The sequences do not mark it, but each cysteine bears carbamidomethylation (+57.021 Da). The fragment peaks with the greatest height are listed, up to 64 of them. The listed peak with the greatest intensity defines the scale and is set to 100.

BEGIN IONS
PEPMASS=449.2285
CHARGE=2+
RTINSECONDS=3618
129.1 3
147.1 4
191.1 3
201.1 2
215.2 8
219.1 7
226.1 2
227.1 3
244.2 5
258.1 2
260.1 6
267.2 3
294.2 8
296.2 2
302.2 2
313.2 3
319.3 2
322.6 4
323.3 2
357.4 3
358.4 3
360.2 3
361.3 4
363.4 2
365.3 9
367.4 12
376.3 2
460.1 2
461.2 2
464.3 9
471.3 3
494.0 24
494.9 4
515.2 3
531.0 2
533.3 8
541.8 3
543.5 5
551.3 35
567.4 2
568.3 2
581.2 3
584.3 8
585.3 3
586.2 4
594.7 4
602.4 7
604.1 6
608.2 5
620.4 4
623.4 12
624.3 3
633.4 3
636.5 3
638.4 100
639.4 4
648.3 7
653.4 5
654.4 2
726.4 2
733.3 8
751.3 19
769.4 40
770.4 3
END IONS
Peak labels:
147.1 → y1 +K
294.2 → y2 +F
365.3 → y3 +A
464.3 → y4 +V
551.3 → y5 +S
638.4 → y6 +S
769.4 → y7 +M
260.1 → b3 +GAM
533.3 → b6 +SSV
751.3 → b8 +AF
620.4 → y6-H2O
515.2 → b6-H2O
586.2 → b7-H2O
733.3 → b8-H2O
639.4 → y6+i
770.4 → y7+i
Leading candidate: GAMSSVAFK
Est. probability: 0.99
Intensity explained: 56%
Cleavages seen: 7 of 8
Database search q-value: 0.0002
Protein's organism: Bdellovibrio bacteriovorus
Measured neutral mass: 896.442 Da
Order not fixed by the main ion series: G1-A2

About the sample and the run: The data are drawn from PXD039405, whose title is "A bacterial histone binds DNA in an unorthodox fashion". The sample: organism: Bdellovibrio bacteriovorus; material: cells; extract: sucrose gradient top fraction (soluble cytosolic proteins); method: LTQ Orbitrap Velos, CID, 120 min stepped gradient. Digestion: trypsin. The spectra were recorded with CID fragmentation. Low-resolution MS/MS; allow 0.5 m/z on fragment masses.